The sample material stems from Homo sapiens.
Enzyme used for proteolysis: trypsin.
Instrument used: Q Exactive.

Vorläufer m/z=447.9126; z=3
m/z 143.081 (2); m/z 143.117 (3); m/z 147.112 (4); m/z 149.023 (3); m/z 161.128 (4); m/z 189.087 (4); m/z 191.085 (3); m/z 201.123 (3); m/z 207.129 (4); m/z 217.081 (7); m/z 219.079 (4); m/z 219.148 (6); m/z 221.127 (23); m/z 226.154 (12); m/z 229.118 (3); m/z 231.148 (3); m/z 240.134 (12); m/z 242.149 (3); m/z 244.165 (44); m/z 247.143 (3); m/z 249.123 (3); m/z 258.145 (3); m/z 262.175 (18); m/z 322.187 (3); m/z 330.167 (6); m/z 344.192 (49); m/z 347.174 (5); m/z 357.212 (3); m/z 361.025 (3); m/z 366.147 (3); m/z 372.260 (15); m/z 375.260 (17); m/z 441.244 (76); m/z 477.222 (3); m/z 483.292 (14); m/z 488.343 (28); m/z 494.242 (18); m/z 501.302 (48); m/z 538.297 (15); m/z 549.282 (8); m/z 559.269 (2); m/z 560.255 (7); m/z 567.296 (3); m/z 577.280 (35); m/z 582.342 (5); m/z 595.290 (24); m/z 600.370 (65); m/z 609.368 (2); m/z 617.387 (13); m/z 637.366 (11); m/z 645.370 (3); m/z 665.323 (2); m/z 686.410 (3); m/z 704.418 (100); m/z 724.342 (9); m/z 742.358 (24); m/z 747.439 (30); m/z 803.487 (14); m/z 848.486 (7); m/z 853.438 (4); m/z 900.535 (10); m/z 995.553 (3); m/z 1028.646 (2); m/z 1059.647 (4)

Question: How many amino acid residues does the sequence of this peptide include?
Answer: A total of 11 residues.

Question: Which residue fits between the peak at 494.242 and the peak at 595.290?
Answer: Spacing 101.048 -> threonine (T), residue mass 101.048.

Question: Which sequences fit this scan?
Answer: KSMFTFVEKPK, probability 99%

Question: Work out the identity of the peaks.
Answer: 147.112 [y1]; 244.165 [y2]; 372.260 [y3]; 501.302 [y4]; 600.370 [y5]; 747.439 [y6]; 848.486 [y7]; 995.553 [y8]; 347.174 [b3]; 494.242 [b4]; 595.290 [b5]; 742.358 [b6]; 226.154 [y2-H2O]; 483.292 [y4-H2O]; 242.149 [y4-H2O^2]; 577.280 [b5-H2O]; 724.342 [b6-H2O]; 567.296 [a5]; 191.085 [internal SM-CO]; 201.123 [internal VE-CO]; 219.079 [internal SM]; 219.148 [internal FV-CO]; 221.127 [internal FT-CO]; 229.118 [internal VE]; 240.134 [internal EK-H2O]; 247.143 [internal FV]; 249.123 [internal FT]; 258.145 [internal EK]; 357.212 [internal VEK]; 366.147 [internal SMF]